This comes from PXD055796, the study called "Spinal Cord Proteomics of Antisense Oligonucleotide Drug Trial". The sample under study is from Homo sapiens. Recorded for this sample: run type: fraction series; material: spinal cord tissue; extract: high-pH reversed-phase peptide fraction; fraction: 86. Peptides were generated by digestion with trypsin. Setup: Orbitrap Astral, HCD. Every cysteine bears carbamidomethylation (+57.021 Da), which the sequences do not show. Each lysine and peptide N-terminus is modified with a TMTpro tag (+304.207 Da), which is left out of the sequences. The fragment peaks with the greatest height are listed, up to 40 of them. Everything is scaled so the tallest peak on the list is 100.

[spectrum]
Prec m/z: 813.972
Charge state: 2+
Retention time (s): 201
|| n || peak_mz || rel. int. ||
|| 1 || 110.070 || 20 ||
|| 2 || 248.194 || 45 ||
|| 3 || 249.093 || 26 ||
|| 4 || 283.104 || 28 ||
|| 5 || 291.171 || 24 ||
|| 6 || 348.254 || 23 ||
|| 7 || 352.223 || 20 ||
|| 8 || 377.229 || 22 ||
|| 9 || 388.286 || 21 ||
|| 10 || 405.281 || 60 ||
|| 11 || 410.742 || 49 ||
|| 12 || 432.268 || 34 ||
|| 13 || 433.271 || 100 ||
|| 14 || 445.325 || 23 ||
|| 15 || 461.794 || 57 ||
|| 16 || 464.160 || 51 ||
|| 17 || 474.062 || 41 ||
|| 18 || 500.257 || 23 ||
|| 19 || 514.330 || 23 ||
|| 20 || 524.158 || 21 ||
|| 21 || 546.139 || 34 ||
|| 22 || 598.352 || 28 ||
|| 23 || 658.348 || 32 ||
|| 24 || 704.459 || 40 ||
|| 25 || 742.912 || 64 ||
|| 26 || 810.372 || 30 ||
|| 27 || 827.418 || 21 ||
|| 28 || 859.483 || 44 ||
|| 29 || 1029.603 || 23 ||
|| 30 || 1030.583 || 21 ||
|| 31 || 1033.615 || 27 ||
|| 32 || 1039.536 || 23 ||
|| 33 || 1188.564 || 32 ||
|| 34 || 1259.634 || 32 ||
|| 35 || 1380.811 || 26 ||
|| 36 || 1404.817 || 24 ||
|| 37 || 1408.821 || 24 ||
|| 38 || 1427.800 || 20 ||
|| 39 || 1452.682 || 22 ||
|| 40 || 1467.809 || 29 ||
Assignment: QPETVAVM[+15.9949]K (prob. 0.90)
Elemental formula: C59[13C]14H125N13[15N]4O21S; Calculated mass: 1625.9308 Da; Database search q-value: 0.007
Marked peaks:
b1	433.271
a1	405.281
b5	859.483
y4-CH4SO	704.459
y2	598.352
y7-CH4SO	1033.615
b7	1029.603